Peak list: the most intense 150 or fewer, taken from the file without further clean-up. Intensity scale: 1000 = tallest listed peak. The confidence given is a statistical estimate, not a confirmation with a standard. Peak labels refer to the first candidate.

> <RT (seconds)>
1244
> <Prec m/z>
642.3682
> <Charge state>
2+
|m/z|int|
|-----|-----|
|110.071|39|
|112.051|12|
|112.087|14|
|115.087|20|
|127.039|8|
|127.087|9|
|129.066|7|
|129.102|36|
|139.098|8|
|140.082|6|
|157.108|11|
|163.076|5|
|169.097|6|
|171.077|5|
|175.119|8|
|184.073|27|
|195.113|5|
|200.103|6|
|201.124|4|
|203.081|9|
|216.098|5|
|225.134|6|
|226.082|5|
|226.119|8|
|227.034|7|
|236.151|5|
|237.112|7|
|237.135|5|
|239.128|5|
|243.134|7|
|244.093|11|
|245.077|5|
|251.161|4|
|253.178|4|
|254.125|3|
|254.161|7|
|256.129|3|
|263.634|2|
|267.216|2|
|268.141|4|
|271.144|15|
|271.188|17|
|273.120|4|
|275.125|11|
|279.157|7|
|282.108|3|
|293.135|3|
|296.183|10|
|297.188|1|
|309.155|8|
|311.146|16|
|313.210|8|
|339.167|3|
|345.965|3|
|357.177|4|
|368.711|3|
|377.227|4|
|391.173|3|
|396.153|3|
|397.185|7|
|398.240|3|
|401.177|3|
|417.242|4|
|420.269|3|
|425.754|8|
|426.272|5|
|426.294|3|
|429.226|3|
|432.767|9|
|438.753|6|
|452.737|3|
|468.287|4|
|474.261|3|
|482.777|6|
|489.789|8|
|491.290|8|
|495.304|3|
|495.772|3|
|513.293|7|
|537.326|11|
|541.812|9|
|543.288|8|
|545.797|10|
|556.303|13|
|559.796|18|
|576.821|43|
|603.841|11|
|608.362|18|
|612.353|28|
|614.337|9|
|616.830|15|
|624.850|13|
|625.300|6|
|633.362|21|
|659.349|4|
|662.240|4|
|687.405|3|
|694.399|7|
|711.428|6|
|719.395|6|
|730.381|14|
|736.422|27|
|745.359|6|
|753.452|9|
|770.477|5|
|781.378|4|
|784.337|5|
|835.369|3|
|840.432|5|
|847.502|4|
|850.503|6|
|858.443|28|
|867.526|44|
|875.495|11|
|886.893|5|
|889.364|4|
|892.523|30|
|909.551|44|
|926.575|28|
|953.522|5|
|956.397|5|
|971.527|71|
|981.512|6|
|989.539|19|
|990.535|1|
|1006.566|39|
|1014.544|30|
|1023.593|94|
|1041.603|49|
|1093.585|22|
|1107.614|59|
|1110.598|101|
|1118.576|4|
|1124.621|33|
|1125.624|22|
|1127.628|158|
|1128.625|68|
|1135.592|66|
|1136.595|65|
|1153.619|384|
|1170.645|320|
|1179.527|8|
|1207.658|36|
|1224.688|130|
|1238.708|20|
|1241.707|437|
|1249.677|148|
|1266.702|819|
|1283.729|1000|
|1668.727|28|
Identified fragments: 112.087 Imm-R-NH3, 243.134 y2-H2O+, 296.183 b2-NH3+, 297.188 b2-NH3+ iso1, 313.210 b2+, 357.177 y3-H2O+, 368.711 b6-NH3++, 377.227 b6++, 426.294 b3+, 537.326 b4-NH3+, 576.821 b9++, 608.362 b5-NH3+, 633.362 precursor-H2O++, 659.349 y5+, 730.381 y6+, 736.422 b6-NH3+, 753.452 b6+, 840.432 y7-H2O+, 858.443 y7+, 892.523 b7-NH3+, 909.551 b7+, 953.522 y8-H2O+, 971.527 y8+, 1006.566 b8-NH3+, 1023.593 b8+, 1110.598 y9-NH3+, 1127.628 y9+, 1128.625 y9+ iso1, 1283.729 precursor+
Best match: RRLQAQRNEL (99%)
PTMs: none
Chemical formula: C52H94N22O16
Calculated monoisotopic mass: 1282.7218 Da
Matched intensity: 34%
Order taken from the database: none

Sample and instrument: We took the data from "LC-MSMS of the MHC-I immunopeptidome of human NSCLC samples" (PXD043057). Sampled organism(s): Homo sapiens. Recorded for this sample: material: lung tumor tissue; clinical group: non-small cell lung carcinoma; extract: MHC class I immunoprecipitation (W6/32), eluted peptides. The peptides were not produced by a protease digestion step. The experiment used orbitrap as its mass spectrometer.